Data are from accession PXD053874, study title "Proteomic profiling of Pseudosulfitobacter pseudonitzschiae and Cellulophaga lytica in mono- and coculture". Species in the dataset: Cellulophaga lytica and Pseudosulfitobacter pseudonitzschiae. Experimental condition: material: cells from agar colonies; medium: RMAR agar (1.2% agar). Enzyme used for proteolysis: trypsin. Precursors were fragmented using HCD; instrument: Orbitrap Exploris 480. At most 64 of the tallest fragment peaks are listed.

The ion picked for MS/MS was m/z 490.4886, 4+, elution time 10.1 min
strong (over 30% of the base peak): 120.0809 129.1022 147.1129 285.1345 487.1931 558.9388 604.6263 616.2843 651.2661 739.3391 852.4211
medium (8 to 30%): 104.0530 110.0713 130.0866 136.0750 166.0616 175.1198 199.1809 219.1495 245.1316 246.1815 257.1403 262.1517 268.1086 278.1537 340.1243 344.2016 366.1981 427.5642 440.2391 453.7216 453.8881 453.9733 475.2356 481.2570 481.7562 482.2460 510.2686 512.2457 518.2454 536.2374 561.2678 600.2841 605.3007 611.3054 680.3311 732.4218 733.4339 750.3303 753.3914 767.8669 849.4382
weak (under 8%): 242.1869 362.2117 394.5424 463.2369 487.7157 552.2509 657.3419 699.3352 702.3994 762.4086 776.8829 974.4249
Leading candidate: FHSDIKKESHVDEEMK
ID confidence: 99%
Modified residues: none
Elemental formula: C84H131N23O29S
Precursor error: +2.5 ppm
Matched intensity: 62%
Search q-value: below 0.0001
Taxon: Cellulophaga lytica
Order not shown by the fragments: S3-D4, K7-E8, S9-H10
Peak labels:
m/z 147.1129: y1
m/z 278.1537: y2
m/z 536.2374: y4
m/z 651.2661: y5
m/z 750.3303: y6
m/z 974.4249: y8
m/z 487.7157: y8²⁺
m/z 616.2843: y10²⁺
m/z 680.3311: y11²⁺
m/z 453.8881: y11³⁺
m/z 558.9388: y14³⁺
m/z 604.6263: y15³⁺
m/z 453.7216: y15⁴⁺
m/z 285.1345: b2
m/z 487.1931: b4
m/z 600.2841: b5
m/z 605.3007: b10²⁺
m/z 475.2356: b12³⁺
m/z 518.2454: b13³⁺
m/z 561.2678: b14³⁺
m/z 129.1022: y1-H2O
m/z 130.0866: y1-NH3
m/z 767.8669: b13-H2O²⁺
m/z 257.1403: a2
m/z 242.1869: internal-IK
m/z 340.1243: internal-HSD
m/z 104.0530: immonium M
m/z 110.0713: immonium H
m/z 120.0809: immonium F
m/z 453.9733: y15⁴⁺ iso1